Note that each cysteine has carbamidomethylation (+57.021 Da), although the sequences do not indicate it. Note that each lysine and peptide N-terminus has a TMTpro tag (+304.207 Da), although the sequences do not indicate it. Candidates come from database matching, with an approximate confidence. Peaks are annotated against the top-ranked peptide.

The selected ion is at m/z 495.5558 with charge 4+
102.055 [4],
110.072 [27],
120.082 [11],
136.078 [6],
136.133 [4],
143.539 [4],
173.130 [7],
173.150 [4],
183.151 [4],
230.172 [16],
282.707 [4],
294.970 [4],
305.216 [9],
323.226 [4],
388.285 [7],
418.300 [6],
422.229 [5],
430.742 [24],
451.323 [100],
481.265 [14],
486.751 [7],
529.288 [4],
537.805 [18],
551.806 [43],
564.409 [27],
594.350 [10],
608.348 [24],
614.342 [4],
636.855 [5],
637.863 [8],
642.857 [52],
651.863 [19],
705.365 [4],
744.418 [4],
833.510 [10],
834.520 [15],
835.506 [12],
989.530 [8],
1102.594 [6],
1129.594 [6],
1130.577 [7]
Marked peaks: 451.323: y1 | 564.409: y2 | 282.707: y2^2 | 430.742: b4^2 | 551.806: b6^2 | 608.348: b7^2 | 651.863: b8^2 | 422.229: b4-17^2 | 486.751: b5-17^2 | 642.857: b8-18^2 | 102.055: E immonium | 110.072: H immonium | 120.082: F immonium | 305.216: tag ion
Shortlist:
1. FRHDEIISLLK 99%
Modifications: only the fixed ones
Calculated mass: 1978.1861 Da
Precursor error: +4.0 ppm
Share of listed intensity explained: 64%
Backbone bonds with an ion: 6 of 10
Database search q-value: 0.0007
From protein: Glutamate receptor-interacting protein 1 (Grip1, Q925T6)
Protein positions: 112-122
Taxon: Mus musculus
Observed mass: 1978.194 Da
Order not shown by the fragments: F1-D4, E5-I6

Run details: Biological source: Mus musculus. Sample details: material: medial prefrontal cortex. Cleaved with trypsin. Instrument used: Orbitrap Fusion Lumos.